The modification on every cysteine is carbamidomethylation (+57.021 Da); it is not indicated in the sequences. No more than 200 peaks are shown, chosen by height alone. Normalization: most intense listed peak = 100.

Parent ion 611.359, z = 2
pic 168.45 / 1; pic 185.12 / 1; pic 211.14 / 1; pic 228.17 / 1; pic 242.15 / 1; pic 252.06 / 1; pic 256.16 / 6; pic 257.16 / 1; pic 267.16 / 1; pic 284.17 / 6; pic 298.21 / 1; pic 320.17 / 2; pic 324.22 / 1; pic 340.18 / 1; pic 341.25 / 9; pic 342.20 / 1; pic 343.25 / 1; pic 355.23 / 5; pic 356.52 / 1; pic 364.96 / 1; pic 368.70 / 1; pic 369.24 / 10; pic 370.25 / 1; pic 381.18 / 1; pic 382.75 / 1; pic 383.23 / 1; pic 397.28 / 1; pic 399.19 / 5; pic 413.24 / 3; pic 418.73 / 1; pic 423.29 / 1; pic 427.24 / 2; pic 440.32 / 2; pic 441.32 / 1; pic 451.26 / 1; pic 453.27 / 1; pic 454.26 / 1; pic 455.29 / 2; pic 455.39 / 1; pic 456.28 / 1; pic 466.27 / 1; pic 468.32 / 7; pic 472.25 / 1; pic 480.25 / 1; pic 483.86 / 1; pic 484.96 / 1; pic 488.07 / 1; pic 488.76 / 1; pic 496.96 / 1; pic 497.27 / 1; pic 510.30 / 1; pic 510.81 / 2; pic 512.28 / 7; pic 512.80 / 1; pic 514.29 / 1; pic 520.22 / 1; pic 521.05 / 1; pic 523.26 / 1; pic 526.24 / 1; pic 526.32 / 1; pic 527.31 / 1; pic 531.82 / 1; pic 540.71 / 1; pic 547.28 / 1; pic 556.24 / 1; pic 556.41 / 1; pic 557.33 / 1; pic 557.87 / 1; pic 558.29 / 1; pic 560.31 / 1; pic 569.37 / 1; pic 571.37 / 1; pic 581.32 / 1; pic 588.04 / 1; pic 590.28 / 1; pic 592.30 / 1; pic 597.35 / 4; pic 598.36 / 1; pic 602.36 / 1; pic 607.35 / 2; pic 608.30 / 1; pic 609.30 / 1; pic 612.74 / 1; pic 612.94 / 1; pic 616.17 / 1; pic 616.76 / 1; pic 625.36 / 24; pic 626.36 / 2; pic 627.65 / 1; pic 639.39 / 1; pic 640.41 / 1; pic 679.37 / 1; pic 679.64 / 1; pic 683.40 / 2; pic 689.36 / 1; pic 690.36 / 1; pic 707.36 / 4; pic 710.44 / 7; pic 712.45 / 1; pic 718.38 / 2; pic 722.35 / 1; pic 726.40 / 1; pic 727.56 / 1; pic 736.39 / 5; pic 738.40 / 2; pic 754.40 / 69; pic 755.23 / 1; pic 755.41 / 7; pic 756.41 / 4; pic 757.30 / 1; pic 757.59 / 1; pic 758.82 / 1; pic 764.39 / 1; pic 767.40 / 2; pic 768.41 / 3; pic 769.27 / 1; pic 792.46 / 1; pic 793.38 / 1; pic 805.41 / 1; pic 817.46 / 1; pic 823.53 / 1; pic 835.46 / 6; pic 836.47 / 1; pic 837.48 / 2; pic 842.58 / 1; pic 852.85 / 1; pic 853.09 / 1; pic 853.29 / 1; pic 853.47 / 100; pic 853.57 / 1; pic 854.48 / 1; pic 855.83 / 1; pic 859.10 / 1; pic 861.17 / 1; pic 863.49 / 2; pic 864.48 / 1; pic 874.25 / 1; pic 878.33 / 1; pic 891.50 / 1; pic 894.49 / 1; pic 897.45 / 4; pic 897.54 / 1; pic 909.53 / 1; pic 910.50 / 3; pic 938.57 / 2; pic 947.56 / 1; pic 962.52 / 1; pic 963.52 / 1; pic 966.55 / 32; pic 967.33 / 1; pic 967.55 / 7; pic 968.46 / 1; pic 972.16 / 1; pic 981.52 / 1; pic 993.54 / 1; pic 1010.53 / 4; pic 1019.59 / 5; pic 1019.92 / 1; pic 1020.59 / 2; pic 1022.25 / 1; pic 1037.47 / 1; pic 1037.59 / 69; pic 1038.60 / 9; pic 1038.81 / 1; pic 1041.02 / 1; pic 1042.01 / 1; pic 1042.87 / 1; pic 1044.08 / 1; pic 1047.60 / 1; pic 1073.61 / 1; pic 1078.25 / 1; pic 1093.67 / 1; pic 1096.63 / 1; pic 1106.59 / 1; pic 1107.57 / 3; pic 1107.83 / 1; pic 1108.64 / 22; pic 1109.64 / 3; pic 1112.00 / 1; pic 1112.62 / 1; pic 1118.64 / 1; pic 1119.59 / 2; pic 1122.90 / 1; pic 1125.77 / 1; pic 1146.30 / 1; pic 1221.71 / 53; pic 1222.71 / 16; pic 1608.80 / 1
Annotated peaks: 185.12: b2 | 228.17: a3 | 256.16: b3 | 284.17: y2 | 341.25: a4 | 342.20: internal-IVE | 355.23: internal-AAIV | 368.70: y6-H2O^2 | 369.24: b4 | 370.25: b4 iso1 | 381.18: y3-H2O | 399.19: y3 | 413.24: internal-AIVE | 418.73: y7-NH3^2 | 427.24: y7^2 | 440.32: a5 | 441.32: a5 iso1 | 468.32: b5 | 510.30: y9-H2O^2 | 512.28: y4 | 597.35: b6 | 598.36: b6 iso1 | 602.36: p-H2O^2 | 607.35: y5-H2O | 625.36: y5 | 626.36: y5 iso1 | 710.44: b7 | 736.39: y6-H2O | 754.40: y6 | 755.41: y6 iso1 | 756.41: y6 iso2 | 823.53: b8 | 835.46: y7-H2O | 836.47: y7-H2O iso1 | 853.47: y7 | 854.48: y7 iso1 | 938.57: b9 | 966.55: y8 | 967.55: y8 iso1 | 1019.59: y9-H2O | 1020.59: y9-H2O iso1 | 1037.59: y9 | 1038.60: y9 iso1 | 1108.64: y10 | 1109.64: y10 iso1 | 1221.71: p | 1222.71: p iso1
Possible sequences:
1) LAAIVEIIDHK (confidence 99%)
Mods: none | Calculated mass: 1220.7129 Da | Share of listed intensity explained: 83% | Cleavages seen: 9 of 10 | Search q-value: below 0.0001 | From protein: Large ribosomal subunit protein eL14 domain-containing protein (PDIGIT_LOCUS1400, A0A9W4XH57) | Position in protein: 31-41 | Protein's organism: Periconia digitata | Neutral mass: 1220.703 Da

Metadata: Material from Periconia digitata was analysed. Conditions of this sample: strain: Y3 (CNCM I-4278); material: mycelium. The digesting enzyme was trypsin. Instrument: timsTOF Pro.